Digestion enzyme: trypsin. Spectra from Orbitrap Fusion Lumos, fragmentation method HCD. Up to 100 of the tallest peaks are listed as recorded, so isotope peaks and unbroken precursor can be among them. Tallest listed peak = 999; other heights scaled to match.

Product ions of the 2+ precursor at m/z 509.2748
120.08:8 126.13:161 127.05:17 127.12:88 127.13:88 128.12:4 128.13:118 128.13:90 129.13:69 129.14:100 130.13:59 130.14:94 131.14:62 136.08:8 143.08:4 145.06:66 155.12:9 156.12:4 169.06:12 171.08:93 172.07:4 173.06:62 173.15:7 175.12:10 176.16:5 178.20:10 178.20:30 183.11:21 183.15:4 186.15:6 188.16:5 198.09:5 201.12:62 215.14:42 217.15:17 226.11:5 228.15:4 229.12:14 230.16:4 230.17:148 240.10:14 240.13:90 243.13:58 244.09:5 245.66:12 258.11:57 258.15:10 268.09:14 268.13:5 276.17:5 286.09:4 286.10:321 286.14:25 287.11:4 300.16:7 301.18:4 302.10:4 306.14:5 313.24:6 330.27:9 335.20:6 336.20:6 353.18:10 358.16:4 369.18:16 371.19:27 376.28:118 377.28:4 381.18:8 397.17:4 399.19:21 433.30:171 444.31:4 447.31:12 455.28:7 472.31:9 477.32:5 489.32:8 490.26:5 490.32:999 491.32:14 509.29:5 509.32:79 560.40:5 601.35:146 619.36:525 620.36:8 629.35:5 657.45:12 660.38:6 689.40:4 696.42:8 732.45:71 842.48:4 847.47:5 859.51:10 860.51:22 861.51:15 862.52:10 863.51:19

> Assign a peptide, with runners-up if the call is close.
* (ac)-AGDLEGGK(tmt) | confident, 99%

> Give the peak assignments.
126.13 (tag reporter), 127.12 (tag reporter), 127.13 (tag reporter), 128.12 (tag reporter), 128.13 (tag reporter), 128.13 (tag reporter), 129.13 (tag reporter), 129.14 (tag reporter), 130.13 (tag reporter), 130.14 (tag reporter), 131.14 (tag reporter), 143.08 (a2), 145.06 (int GD-CO), 171.08 (b2), 173.06 (int GD), 201.12 (int DL-CO), 215.14 (int LE-CO), 229.12 (int DL), 230.17 (tag ion), 243.13 (int LE), 244.09 (int EGG), 258.11 (a3), 268.09 (b3-H2O), 286.10 (b3), 286.14 (int GDL), 287.11 (b3 M+1), 300.16 (int LEG), 301.18 (y4-H2O^2), 358.16 (int DLE), 371.19 (a4), 376.28 (y1), 377.28 (y1 M+1), 381.18 (b4-H2O), 399.19 (b4), 433.30 (y2), 472.31 (y3-H2O), 490.32 (y3), 491.32 (y3 M+1), 601.35 (y4-H2O), 619.36 (y4), 620.36 (y4 M+1), 732.45 (y5), 847.47 (y6)

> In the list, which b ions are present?
b2, b3 and b4.

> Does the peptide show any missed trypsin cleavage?
Zero.